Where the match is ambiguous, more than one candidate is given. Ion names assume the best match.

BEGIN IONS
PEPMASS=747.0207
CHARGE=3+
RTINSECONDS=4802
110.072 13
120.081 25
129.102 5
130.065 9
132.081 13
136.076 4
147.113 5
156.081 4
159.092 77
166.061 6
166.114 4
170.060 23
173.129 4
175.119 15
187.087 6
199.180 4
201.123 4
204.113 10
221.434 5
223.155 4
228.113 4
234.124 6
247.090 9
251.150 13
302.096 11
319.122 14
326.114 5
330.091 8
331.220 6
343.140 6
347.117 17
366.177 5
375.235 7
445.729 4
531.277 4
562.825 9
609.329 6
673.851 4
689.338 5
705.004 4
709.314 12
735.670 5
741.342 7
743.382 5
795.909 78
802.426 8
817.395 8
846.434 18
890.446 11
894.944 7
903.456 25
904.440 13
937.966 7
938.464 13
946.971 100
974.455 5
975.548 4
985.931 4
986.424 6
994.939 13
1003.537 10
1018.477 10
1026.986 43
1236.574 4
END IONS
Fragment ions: 175.12 [y1]; 331.22 [y2]; 166.11 [y2²⁺]; 609.33 [y10²⁺]; 673.85 [y11²⁺]; 795.91 [y13²⁺]; 846.43 [y14²⁺]; 903.46 [y15²⁺]; 946.97 [y16²⁺]; 1026.99 [y17²⁺]; 347.12 [b2]; 974.46 [y8-NH3]; 894.94 [y15-NH3²⁺]; 937.97 [y16-H2O²⁺]; 938.46 [y16-NH3²⁺]; 1018.48 [y17-NH3²⁺]; 319.12 [a2]; 741.34 [precursor-NH3³⁺]; 120.08 [imm F]; 159.09 [imm W]
Match: WC(cam)SNTPFELIATEETERR
Posterior probability: 99%
Next best: none in contention
Calculated monoisotopic mass: 2238.0375 Da | From protein: Maturin (MTURN, Q8N3F0) | Location: 13-30 | Precursor neutral mass: 2238.040 Da

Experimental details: The origin of the sample is Homo sapiens. Sample details: material: kidney tissue; method: LC-MS/MS, Q Exactive HF. The sample was digested using trypsin. Fragmentation type: HCD.